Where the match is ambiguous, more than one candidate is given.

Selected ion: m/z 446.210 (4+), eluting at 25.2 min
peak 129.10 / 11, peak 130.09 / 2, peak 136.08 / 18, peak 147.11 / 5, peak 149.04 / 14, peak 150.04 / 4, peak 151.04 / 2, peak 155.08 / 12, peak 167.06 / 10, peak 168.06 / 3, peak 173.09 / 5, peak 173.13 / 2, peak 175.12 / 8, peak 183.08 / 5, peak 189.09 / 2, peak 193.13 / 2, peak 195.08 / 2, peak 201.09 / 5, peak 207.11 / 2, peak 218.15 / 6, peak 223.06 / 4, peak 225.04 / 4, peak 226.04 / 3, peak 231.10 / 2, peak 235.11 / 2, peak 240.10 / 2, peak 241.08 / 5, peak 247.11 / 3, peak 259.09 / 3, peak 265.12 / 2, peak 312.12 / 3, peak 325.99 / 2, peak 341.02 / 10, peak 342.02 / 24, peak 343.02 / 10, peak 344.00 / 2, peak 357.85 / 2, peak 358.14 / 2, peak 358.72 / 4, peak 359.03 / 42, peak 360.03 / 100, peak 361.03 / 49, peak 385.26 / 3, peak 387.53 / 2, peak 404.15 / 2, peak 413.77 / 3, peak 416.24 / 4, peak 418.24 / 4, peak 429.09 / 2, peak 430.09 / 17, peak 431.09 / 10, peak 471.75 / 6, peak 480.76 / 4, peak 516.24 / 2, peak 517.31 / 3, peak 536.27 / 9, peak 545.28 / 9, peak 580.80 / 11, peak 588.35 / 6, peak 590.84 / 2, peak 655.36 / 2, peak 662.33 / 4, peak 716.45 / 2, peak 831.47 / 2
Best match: EAEEYAEEDKAVKDR
Confidence in the match: 0.99
Theoretical neutral mass: 1780.8115 Da
Bonds covered: 11 of 14
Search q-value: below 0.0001
From protein: Molecular chaperones GRP78/BiP/KAR2, HSP70 superfamily (HSP, D7FQC8)
Organism: Ectocarpus siliculosus
Residues whose order the peaks leave open: E1-A2, K13-D14
What each peak is: 136.08: immonium Y, 580.80: y10^2, 536.27: y9-H2O^2, 545.28: y9^2, 175.12: y1, 588.35: y5, 471.75: y8-H2O^2, 183.08: b2-H2O, 201.09: b2, 173.09: a2, 480.76: y8^2, 418.24: y3, 358.72: y6^2, 416.24: y7^2, 662.33: y11^2, 517.31: y4, 312.12: b3-H2O, 716.45: y6, 831.47: y7, 387.53: y10^3

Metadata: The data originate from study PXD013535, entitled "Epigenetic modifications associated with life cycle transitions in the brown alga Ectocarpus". The sample comes from Ectocarpus siliculosus. Conditions of this sample: strain: Ec32; material: histones from isolated nuclei; extract: acid-extracted histones, SDS-PAGE gel band, protease digest. Digestion was done with trypsin. Peptides were fragmented with HCD and the spectra were recorded on Q Exactive HF-X.